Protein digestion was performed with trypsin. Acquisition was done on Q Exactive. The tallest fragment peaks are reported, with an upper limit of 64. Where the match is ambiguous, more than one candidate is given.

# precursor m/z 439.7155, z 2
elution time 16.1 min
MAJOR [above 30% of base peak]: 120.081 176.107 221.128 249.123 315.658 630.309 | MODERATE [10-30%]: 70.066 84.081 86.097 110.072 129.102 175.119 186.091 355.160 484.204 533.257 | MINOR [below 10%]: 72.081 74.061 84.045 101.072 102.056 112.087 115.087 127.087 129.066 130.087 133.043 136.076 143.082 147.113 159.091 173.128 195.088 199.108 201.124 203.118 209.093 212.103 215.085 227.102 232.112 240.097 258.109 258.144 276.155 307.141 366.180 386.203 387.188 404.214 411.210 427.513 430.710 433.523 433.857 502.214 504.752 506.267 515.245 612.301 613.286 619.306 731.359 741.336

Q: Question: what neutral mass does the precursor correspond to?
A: 877.416 Da, found by subtracting 1.00728 from the m/z and multiplying the difference by 2.

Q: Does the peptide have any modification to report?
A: Negative.

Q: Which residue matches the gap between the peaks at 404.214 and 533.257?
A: Between the peaks lies a gap of 129.043, matching glutamate (E), for which the residue mass is 129.043.

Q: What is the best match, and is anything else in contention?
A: FTPEQEK
Conf.: confident

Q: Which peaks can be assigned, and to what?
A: 147.113 y1+, 276.155 y2+, 404.214 y3+, 533.257 y4+, 630.309 y5+, 315.658 y5++, 731.359 y6+, 366.180 y6++, 249.123 b2+, 129.102 y1-H2O+, 130.087 y1-NH3+, 258.144 y2-H2O+, 386.203 y3-H2O+, 387.188 y3-NH3+, 515.245 y4-H2O+, 612.301 y5-H2O+, 613.286 y5-NH3+, 307.141 y5-NH3++, 221.128 a2+, 430.710 prec-H2O++, 199.108 int TP, 209.093 int PE-H2O, 227.102 int PE, 240.097 int EQ-H2O, 258.109 int EQ, 355.160 int PEQ, 484.204 int PEQE, 70.066 immonium P, 74.061 immonium T, 84.045 immonium E-H2O, 84.081 immonium K-NH3, 101.072 immonium Q, 102.056 immonium E, 120.081 immonium F

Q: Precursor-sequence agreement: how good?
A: Referenced to the computed m/z of 439.7164, the error is -1.9 ppm.

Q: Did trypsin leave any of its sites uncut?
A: There are none.

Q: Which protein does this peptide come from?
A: Precorrin-8X methylmutase (cobH, A0A9W6GVQ9, Methylocystis echinoides), residues 31 to 37 (other genes whose proteins hold it: 2).

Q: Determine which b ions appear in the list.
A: b2.